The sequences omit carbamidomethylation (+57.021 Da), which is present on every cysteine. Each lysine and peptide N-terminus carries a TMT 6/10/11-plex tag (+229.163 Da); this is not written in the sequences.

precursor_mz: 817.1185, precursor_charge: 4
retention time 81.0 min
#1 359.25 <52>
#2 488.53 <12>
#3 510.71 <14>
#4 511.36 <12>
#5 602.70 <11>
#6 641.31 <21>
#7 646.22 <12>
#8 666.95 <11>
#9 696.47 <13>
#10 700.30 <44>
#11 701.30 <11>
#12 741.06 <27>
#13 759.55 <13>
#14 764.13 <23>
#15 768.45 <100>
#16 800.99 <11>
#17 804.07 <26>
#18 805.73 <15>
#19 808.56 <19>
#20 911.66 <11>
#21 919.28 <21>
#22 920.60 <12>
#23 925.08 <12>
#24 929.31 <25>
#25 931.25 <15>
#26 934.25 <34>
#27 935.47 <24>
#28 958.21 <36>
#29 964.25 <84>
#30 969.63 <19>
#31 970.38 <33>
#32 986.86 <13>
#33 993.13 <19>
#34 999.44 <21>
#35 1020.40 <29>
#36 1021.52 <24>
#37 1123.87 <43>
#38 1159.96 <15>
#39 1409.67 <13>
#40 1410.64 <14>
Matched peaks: 359.25 (y3), 510.71 (b7 2+), 641.31 (b4), 646.22 (y6), 919.28 (b6), 929.31 (y17 2+), 993.13 (y18 2+), 1020.40 (b7), 1021.52 (b7 13C), 1123.87 (y20 2+), 1409.67 (b10), 1410.64 (b10 13C)
Likeliest peptide: GIQLYDTPYEPEGQSVDSDS(+79.97)ESTVSPR, 40% / GIQLYDTPYEPEGQSVDS(+79.97)DSESTVSPR, 20% / GIQLYDTPYEPEGQS(+79.97)VDSDSESTVSPR, 15% / GIQLYDTPYEPEGQSVDSDSES(+79.97)TVSPR, 10% / none of these, 15%

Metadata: organism=Homo sapiens. Recorded for this sample: strain: HEK293T; material: cells; extract: phosphopeptide enrichment (Fe-NTA); fraction: 4. The enzyme used for digestion was trypsin. The peptide ions were fragmented by CID; the mass spectrometer was Orbitrap Fusion Lumos. The fragment scans are low resolution (about ±0.5 m/z).